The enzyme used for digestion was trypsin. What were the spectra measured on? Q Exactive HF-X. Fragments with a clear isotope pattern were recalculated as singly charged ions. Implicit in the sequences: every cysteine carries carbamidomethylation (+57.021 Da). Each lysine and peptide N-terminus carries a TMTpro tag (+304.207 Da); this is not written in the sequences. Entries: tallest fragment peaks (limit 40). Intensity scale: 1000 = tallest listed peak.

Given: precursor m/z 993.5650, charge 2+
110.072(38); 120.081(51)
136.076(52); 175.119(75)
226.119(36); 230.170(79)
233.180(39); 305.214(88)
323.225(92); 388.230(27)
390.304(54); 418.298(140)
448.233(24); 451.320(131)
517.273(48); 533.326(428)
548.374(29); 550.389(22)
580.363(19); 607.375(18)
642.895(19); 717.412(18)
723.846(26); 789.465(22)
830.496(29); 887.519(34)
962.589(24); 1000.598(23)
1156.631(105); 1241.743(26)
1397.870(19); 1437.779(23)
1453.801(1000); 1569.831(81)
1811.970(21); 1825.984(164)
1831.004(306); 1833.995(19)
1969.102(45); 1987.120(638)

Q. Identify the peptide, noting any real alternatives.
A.
1. LDPSIGLQIVEENVR	secure, 99%

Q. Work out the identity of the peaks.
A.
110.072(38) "unknown"; 120.081(51) "unknown"
136.076(52) "unknown"; 175.119(75) "y1+"
226.119(36) "unknown"; 230.170(79) "unknown"
233.180(39) "unknown"; 305.214(88) "whole tag"
323.225(92) "unknown"; 388.230(27) "y3+"
390.304(54) "a1+"; 418.298(140) "b1+"
448.233(24) "unknown"; 451.320(131) "unknown"
517.273(48) "y4+"; 533.326(428) "b2+"
548.374(29) "unknown"; 550.389(22) "unknown"
580.363(19) "unknown"; 607.375(18) "unknown"
642.895(19) "unknown"; 717.412(18) "b4+"
723.846(26) "unknown"; 789.465(22) "unknown"
830.496(29) "b5+"; 887.519(34) "b6+"
962.589(24) "unknown"; 1000.598(23) "b7+"
1156.631(105) "y10+"; 1241.743(26) "b9+"
1397.870(19) "unknown"; 1437.779(23) "unknown"
1453.801(1000) "y13+"; 1569.831(81) "unknown"
1811.970(21) "unknown"; 1825.984(164) "unknown"
1831.004(306) "unknown"; 1833.995(19) "unknown"
1969.102(45) "unknown"; 1987.120(638) "unknown"

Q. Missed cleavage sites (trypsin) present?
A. The peptide contains none.